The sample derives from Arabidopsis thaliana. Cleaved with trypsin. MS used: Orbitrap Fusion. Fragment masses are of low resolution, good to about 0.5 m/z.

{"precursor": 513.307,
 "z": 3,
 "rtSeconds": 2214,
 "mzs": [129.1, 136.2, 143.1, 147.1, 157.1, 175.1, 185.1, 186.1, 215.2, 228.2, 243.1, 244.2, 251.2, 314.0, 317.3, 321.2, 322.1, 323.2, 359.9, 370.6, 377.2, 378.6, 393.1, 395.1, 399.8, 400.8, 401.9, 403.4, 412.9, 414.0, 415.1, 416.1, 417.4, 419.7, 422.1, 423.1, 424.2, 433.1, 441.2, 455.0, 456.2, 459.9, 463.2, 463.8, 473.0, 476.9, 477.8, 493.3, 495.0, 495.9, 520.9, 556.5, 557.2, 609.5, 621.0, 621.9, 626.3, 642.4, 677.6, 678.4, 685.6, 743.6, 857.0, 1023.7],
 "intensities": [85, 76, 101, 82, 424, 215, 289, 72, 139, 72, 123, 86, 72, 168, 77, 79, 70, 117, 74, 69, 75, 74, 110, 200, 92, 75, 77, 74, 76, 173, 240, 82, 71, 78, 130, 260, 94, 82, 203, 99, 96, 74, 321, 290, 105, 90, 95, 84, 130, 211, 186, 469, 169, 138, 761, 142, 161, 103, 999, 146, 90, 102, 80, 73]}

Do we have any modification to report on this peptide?
No.

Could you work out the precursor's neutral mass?
Multiplying (m/z − 1.00728) by 3 gives a neutral mass of 1536.899 Da.

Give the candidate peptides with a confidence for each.
ALLEADVSLPVVRR (0.99)

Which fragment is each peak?
y12^2+ 677.6
y11^2+ 621.0
y10^2+ 556.5
a2 or y1-18 157.1
y8^2+ 463.2
b2 185.1
y1 175.1
y9^2+ 520.9
y7^2+ 414.0
y5^2+ or y2-17 314.0
y5 626.3
y5-17 609.5

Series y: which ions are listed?
y1, y5, y7, y8, y9, y10, y11 and y12.

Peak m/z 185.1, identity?
Assignment for m/z 185.1: b2, i.e. the first 2 residues (AL), charge 1+.

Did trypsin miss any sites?
1, located after R13.

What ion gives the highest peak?
The signal at m/z 677.6 corresponds to y12^2+, namely the last 12 residues (LEADVSLPVVRR), charge 2+.